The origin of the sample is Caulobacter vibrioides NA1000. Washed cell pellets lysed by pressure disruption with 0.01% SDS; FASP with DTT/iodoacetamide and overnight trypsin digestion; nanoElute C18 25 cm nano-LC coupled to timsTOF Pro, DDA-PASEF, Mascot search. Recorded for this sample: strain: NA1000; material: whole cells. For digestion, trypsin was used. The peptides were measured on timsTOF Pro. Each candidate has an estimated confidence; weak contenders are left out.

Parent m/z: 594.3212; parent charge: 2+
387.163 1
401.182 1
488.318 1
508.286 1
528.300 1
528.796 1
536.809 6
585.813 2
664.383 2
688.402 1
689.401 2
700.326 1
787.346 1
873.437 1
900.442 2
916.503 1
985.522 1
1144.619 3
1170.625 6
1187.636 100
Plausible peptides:
  DRDLAESLIR [0.90]
Molecular formula: C49H86N16O18
Calculated monoisotopic mass: 1186.6306 Da
Precursor error: -2.3 ppm
Explained intensity: 87%
Bond coverage: 6 of 9
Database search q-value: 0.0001
Protein match: Lactate 2-monooxygenase (CCNA_01462, A0A0H3C9F1)
Protein's organism: Caulobacter vibrioides
Order not fixed by the main ion series: A5-E6, S7-L8, I9-R10
Ion assignments: b3 = 387.16; y4 = 488.32; y9-NH3++ = 528.30; y9-NH3++ 13C = 528.80; y9++ = 536.81; precursor-NH3++ = 585.81; y6 = 688.40; b6 = 700.33; b8 = 900.44; y8 = 916.50; precursor = 1187.64